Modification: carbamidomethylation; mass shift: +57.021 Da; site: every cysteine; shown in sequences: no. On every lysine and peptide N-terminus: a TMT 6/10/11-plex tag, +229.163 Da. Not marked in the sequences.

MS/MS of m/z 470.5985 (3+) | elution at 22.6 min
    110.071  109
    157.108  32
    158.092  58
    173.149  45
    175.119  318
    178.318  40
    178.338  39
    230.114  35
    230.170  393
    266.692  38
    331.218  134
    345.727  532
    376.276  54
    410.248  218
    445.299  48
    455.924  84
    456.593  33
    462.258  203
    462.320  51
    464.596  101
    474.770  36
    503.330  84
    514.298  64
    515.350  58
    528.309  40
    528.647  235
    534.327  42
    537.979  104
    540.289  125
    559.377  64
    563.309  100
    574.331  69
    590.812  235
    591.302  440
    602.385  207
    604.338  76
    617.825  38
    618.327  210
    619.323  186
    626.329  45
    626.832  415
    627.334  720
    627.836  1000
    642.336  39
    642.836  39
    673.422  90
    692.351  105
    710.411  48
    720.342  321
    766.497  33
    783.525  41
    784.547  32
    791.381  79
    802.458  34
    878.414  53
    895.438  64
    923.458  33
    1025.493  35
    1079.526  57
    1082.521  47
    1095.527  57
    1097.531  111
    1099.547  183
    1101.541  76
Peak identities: y1 at 175.119 | y2 2+ at 266.692 | y4 2+ at 345.727 | y5 2+ at 410.248 | y6 2+ at 474.770 | y7 2+ at 540.289 | b1 at 331.218 | b2 at 462.258 | b3 at 591.302 | b4 at 720.342 | b5 at 791.381 | b6 at 878.414 | y1-H2O at 157.108 | y1-NH3 at 158.092 | y2-NH3 at 515.350 | y3-NH3 at 602.385 | y4-NH3 at 673.422 | y5-NH3 at 802.458 | a3 at 563.309 | a4 at 692.351 | parent-H2O 3+ at 464.596 | intact tag at 230.170
Possible sequences:
#1 TMEEASKR | secure, 99%
Mods: only the fixed ones; Elemental formula: C53[13C]8H106N14[15N]2O19S; Calculated monoisotopic mass: 1408.7750 Da; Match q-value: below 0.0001; Precursor neutral mass: 1408.774 Da; Order not shown by the fragments: none

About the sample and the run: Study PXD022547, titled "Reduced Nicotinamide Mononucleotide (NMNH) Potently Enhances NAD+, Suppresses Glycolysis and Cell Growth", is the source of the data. Origin (species): Homo sapiens. Experimental condition: material: cultured cells. The sample was digested using trypsin. Instrument and fragmentation method: Orbitrap Fusion Lumos, HCD.